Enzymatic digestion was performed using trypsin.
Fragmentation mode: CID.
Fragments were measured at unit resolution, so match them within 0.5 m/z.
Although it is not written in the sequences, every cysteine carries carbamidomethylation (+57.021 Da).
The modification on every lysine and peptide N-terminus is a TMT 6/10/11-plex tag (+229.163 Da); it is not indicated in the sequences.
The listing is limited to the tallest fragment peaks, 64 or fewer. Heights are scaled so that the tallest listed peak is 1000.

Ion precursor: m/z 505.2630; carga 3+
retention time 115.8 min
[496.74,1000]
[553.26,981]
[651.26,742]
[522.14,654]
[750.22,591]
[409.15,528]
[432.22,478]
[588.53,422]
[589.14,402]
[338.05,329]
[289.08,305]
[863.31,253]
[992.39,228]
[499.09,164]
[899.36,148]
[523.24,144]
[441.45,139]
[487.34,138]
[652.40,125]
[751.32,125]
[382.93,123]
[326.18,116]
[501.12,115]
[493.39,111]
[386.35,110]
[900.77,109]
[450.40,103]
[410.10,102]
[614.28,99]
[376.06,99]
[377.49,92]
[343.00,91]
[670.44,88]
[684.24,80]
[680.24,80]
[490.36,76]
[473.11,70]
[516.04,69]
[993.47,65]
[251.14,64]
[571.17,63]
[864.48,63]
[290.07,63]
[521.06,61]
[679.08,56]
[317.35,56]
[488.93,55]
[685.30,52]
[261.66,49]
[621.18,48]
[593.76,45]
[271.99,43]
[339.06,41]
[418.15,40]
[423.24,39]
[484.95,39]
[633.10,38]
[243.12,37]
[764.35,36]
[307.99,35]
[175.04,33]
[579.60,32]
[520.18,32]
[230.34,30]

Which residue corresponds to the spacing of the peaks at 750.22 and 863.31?
The gap amounts to 113.09; the matching residue is leucine or isoleucine (L/I) at residue mass 113.08.

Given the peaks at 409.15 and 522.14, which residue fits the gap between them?
Measured gap 112.99 versus residue mass 113.08: a match to leucine or isoleucine (L/I).

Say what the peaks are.
175.04: y1 | 338.05: y2 | 409.15: y3 | 522.14: y4 | 261.66: y4++ | 651.26: y5 | 326.18: y5++ | 764.35: y6 | 382.93: y6++ | 621.18: b3 | 750.22: b4 | 863.31: b5 | 432.22: b5++ | 992.39: b6 | 496.74: b6++ | 553.26: b7++ | 588.53: b8++ | 670.44: b9++ | 423.24: b5-H2O++ | 410.10: y3 isotope | 523.24: y4 isotope | 652.40: y5 isotope | 751.32: b4 isotope | 864.48: b5 isotope | 993.47: b6 isotope

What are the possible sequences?
EFDEIELAYR
Assignment confidence: firm